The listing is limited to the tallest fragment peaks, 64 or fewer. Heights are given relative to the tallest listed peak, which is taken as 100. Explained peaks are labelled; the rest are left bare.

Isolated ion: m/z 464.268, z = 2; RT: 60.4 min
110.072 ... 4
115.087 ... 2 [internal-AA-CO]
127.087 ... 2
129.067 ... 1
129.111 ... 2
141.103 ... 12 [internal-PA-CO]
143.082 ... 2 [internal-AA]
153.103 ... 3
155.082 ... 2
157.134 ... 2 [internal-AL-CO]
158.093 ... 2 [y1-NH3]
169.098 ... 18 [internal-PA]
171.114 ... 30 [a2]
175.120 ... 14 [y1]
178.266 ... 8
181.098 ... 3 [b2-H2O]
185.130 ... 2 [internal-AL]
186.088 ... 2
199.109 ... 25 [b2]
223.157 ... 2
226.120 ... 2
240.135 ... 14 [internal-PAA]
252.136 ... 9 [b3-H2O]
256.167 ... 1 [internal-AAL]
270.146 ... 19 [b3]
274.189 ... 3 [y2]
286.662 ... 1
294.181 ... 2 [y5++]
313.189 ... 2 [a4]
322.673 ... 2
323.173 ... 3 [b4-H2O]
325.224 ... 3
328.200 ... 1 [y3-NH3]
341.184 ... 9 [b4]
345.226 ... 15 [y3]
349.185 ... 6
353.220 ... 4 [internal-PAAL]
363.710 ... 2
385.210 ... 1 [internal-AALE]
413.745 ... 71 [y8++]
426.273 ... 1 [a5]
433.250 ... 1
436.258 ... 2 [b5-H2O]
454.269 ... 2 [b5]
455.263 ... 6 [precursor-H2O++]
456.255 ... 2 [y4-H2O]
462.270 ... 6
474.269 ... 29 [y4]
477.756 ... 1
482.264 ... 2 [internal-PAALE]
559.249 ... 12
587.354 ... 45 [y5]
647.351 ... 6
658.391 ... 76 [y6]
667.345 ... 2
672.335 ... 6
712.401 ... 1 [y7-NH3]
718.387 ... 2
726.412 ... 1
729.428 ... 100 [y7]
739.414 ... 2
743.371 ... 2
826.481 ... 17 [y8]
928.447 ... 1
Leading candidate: TPAALEAVR (confident, 99%)
Formula: C40H70N12O13; Monoisotopic mass: 926.5185 Da; Matched intensity: 87%; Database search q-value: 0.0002; Source protein: 4-hydroxy-2-oxoglutarate aldolase/2-dehydro-3-deoxyphosphogluconate aldolase protein (eda, Q2K446); Neutral mass: 926.521 Da

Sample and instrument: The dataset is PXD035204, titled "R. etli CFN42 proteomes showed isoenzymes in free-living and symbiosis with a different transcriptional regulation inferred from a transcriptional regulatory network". The sample derives from Rhizobium etli CFN 42. Sample details: strain: CFN42; material: bacteroids from root nodules; setting: symbiosis with Phaseolus vulgaris; time: 18 days post-inoculation. Protease for the digest: trypsin. Note that the data were acquired on LTQ with HCD fragmentation.